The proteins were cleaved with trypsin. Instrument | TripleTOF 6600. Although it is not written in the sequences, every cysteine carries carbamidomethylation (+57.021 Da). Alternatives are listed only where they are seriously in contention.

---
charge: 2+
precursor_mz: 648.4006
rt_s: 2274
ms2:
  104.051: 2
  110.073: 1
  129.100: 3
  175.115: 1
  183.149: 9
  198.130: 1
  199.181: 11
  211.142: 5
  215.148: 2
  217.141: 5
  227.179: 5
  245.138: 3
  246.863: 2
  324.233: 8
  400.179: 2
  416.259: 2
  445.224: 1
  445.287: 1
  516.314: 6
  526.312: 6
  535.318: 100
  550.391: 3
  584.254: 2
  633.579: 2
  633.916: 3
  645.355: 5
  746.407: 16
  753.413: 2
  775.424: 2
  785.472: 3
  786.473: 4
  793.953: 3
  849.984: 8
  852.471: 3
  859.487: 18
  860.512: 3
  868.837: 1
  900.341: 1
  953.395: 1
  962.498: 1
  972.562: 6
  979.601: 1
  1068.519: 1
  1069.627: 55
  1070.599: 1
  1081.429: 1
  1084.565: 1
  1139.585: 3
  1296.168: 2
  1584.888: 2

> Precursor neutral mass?
(m/z − 1.00728) × 2 = 1294.787 Da.

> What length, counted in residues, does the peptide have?
13 amino acid residues.

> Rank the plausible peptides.
LIPLLTEAGAVAK
Match confidence: 99%

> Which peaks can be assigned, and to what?
535.32  y11^2
1069.63  y11
859.49  y9
746.41  y8
199.18  a2
324.23  b3
972.56  y10
516.31  y6
526.31  y11-H2O^2
645.36  y7
227.18  b2
550.39  b5
979.60  b10

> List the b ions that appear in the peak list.
b2, b3, b5 and b10.

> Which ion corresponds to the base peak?
The signal at m/z 535.318 corresponds to y11^2, namely the last 11 residues (PLLTEAGAVAK), charge 2+.

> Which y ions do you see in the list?
y6, y7, y8, y9, y10 and y11.

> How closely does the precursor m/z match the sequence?
A theoretical m/z of 648.4003 puts the error at +0.5 ppm.